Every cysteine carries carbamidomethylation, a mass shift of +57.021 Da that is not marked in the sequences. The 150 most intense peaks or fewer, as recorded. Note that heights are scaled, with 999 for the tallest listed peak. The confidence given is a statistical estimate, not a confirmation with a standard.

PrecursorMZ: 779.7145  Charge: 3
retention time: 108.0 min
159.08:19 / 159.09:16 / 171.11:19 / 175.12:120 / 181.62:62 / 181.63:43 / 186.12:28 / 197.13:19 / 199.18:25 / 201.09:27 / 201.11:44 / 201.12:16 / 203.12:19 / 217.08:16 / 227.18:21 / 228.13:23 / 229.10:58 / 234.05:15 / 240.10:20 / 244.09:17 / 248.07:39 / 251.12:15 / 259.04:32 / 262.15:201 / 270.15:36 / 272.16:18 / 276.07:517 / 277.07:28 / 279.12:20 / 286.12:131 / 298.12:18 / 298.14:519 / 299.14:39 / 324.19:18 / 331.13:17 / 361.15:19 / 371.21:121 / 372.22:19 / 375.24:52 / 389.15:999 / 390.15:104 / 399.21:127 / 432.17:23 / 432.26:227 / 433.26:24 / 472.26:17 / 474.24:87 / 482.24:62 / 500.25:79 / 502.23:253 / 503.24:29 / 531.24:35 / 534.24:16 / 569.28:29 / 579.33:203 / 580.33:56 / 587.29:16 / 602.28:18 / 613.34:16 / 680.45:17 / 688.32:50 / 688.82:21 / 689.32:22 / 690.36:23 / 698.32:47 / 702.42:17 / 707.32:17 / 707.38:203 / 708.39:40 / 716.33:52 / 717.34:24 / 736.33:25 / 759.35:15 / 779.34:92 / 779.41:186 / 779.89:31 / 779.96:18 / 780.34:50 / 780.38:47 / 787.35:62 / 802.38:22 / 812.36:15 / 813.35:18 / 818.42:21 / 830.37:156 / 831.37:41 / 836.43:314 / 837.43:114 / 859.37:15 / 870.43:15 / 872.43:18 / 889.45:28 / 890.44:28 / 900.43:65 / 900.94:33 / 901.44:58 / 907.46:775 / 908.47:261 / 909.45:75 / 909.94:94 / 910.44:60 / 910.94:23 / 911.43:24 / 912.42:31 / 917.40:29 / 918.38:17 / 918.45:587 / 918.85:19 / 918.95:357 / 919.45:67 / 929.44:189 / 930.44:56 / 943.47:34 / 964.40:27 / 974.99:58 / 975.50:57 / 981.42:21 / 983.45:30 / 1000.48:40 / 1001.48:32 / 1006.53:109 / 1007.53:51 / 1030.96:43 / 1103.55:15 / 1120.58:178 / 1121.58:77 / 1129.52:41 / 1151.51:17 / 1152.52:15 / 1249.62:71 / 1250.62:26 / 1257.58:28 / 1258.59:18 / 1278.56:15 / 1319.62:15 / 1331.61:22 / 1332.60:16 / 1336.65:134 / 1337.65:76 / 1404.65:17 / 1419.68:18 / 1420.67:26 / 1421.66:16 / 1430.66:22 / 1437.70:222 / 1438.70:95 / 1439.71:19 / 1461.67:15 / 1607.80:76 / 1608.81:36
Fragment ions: y1 +R (175.12); y2 +S (262.15); y3 +I (375.24); y4 +G (432.26); y5 +F (579.33); y6 +Q (707.38); y7 +E (836.43); y8 +A (907.46); y9 +V (1006.53); y10 +N (1120.58); y11 +E (1249.62); y12 +S (1336.65); y13 +T (1437.70); y15 +GI (1607.80); y17^2+ +PM (918.45); y18^2+ +I (974.99); b2 +DC (276.07); b3 +L (389.15); b4 +I (502.23); b7 +PMG (787.35); b8 +I (900.43); b12 (1331.61); b13 +V (1430.66); y6-17 (690.36); y7-18 (818.42); y8-18 (889.45); y8-17 (890.44); y10-17 (1103.55); y12-17 (1319.62); y13-18 (1419.68); y13-17 (1420.67); y17-18^2+ (909.45); y17-17^2+ (909.94); a2 (248.07); a3 (361.15); a4 (474.24); a7 (759.35); int(GI) (171.11); int(LI-28) (199.18); int(AE) (201.09); int(PM-28) (201.11); int(IS) (201.12); int(SE) (217.08); int(LI) (227.18); int(PM) (229.10); int(EN) (244.09); int(GIT) (272.16); int(PMG) (286.12); int(SEN) (331.13); int(IPMG) (399.21); int(TSEN) (432.17); int(PMGIT) (500.25); int(PMGITS) (587.29); b2 iso1 (277.07); b3 iso1 (390.15); y4 iso1 (433.26); b4 iso1 (503.24); y5 iso1 (580.33); y6 iso1 (708.39); y7 iso1 (837.43); y8 iso1 (908.47); y17-17^2+ iso1 (910.44); y17-17^2+ iso2 (910.94); y17^2+ iso1 (918.95); y17^2+ iso2 (919.45); y18^2+ iso1 (975.50); y9 iso1 (1007.53); y10 iso1 (1121.58); y11 iso1 (1250.62); b12 iso1 (1332.60); y12 iso1 (1337.65); y13 iso1 (1438.70); y13 iso2 (1439.71); y15 iso1 (1608.81)
Candidate: DCLIPMGITSENVAEQFGISR (confidence 99%)
Mods: only the fixed ones | Elemental formula: C99H161N27O34S2 | Monoisotopic mass: 2336.1141 Da | Bonds covered: 18 of 20

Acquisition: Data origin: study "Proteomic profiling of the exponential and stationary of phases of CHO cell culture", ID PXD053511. The sample was taken from Cricetulus griseus. Cells treated briefly with cycloheximide, pelleted, RIPA lysis with sonication, semi-automated SP3 tryptic digestion; nano-LC C18 (50 cm PepMap) 140 min gradient, Orbitrap Eclipse positive-mode DDA with HCD, Orbitrap MS2. Sample conditions: strain: CHO-K1GS (non-antibody producing); material: cell pellet; medium: CD FortiCHO with 4 mM L-glutamine; treatment: cycloheximide before harvest; dose: 100 µg/ml for 5 min; time: 96 h (exponential phase). Digestion: trypsin. Mass spectrometer Orbitrap Eclipse, fragmentation HCD.